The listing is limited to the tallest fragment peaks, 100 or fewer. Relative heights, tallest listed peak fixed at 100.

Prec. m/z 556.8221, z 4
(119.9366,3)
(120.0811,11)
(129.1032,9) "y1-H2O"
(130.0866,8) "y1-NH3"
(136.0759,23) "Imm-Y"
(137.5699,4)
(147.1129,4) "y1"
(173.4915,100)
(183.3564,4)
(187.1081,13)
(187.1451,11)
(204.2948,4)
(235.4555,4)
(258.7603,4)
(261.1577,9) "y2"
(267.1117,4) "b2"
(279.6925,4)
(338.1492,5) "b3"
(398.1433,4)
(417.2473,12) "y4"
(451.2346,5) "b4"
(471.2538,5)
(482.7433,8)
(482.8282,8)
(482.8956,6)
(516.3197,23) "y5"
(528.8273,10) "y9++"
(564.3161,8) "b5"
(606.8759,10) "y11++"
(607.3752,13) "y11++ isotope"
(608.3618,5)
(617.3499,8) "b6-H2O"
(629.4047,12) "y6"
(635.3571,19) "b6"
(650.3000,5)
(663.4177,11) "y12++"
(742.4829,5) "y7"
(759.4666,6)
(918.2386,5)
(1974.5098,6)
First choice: EHALLAYTLGVK(cm)QLIVGVNK
Certainty: 70%
Other candidates: none found
Neutral mass: 2223.259 Da

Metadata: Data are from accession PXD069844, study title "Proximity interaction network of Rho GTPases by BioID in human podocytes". Source species: Homo sapiens. Experimental condition: material: immortalized podocytes, streptavidin pulldown; treatment: BioID bait Rac1; genotype: wild type. Protein digestion was performed with trypsin. The spectra were recorded on Orbitrap Fusion.